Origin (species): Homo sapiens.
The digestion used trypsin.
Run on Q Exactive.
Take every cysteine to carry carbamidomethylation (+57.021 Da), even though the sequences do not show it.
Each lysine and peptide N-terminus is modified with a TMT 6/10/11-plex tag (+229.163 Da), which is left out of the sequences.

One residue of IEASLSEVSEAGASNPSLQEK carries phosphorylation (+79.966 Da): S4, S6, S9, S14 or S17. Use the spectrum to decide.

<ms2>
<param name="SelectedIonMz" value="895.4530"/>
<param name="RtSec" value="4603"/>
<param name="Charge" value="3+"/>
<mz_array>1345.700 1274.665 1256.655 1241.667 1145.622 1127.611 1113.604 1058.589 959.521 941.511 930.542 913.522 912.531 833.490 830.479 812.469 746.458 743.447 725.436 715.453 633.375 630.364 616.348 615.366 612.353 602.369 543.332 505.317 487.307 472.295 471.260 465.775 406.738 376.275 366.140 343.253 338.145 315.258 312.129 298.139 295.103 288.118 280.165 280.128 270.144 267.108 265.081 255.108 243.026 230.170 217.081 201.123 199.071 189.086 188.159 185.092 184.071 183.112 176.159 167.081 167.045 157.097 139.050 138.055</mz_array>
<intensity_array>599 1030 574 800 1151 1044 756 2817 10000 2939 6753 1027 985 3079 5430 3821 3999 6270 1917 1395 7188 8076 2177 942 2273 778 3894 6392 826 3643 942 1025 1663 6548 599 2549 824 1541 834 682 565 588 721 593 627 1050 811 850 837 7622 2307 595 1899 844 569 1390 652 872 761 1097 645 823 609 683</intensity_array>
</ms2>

S14 carries the modification: IEASLSEVSEAGAS(ph)NPSLQEK. Ion(s) y6^2 at 465.775, y5 at 833.490 and y6 at 930.542: match for S14, no match for S17. b9 at 1145.622, b10 at 1274.665 and b11 at 1345.700: consistent with S14, not with S9. b6 at 830.479, b7 at 959.521 and b8 at 1058.589 will fit S14 but will not fit S6.

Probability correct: 0.99
Ions assigned:
  959.52 b7
  630.36 b4
  230.17 tag ion
  633.38 y3
  930.54 y6
  376.28 y1
  505.32 y2
  743.45 b5
  830.48 b6
  746.46 y4
  543.33 b3
  812.47 b6-H2O
  472.30 b2
  833.49 y5
  941.51 b7-H2O
  1058.59 b8
  343.25 b1
  217.08 internal SE
  612.35 b4-H2O
  616.35 y3-NH3
  725.44 b5-H2O
  199.07 internal SE-H2O
  315.26 a1
  715.45 a5
  185.09 internal PS
  1145.62 b9
  167.08 internal PS-H2O
  1127.61 b9-H2O
  1274.67 b10
  913.52 y6-NH3
  465.78 y6^2
  912.53 y6-H2O
  615.37 y3-H2O
  183.11 internal SL-H2O
  189.09 internal SE-CO
  487.31 y2-H2O
  157.10 internal PS-CO
  1241.67 y10-H3PO4
  602.37 a4
  1113.60 y8-H3PO4
  1345.70 b11
  201.12 internal SL
  288.12 internal EAS
  1256.66 b10-H2O